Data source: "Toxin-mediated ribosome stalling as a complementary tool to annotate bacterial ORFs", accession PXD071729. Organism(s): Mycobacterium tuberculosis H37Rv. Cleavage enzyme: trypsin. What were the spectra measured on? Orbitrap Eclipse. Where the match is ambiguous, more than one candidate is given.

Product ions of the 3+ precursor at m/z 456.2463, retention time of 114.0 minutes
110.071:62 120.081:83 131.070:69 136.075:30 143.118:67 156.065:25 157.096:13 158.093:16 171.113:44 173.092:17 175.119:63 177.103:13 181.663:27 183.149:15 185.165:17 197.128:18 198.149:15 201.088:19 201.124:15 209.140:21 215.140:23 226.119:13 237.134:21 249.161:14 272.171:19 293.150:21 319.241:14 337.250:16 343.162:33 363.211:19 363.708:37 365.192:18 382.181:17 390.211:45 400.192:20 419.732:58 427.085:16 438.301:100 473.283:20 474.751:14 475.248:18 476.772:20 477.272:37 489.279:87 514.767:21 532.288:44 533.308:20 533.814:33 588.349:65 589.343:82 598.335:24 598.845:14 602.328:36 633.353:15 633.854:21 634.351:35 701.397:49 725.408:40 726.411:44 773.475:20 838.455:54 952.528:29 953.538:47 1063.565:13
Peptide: VGFPQHVENALR [99%]
Theoretical neutral mass: 1365.7153 Da
Mass error: +1.3 ppm
Matched intensity: 30%
Cleavages seen: 7 of 11
Protein's organism: Mycobacterium tuberculosis
Peak identities: 110.071 [imm. H] | 120.081 [imm. F] | 157.096 [b2] | 158.093 [y1-NH3] | 175.119 [y1] | 293.150 [y5-NH3(2+)] | 343.162 [int(VEN)] | 365.192 [int(QHV)] | 419.732 [y7(2+)] | 473.283 [y4] | 474.751 [y8-H2O(2+)] | 475.248 [y8-NH3(2+)] | 532.288 [y9(2+)] | 602.328 [y5] | 701.397 [y6] | 838.455 [y7] | 1063.565 [y9]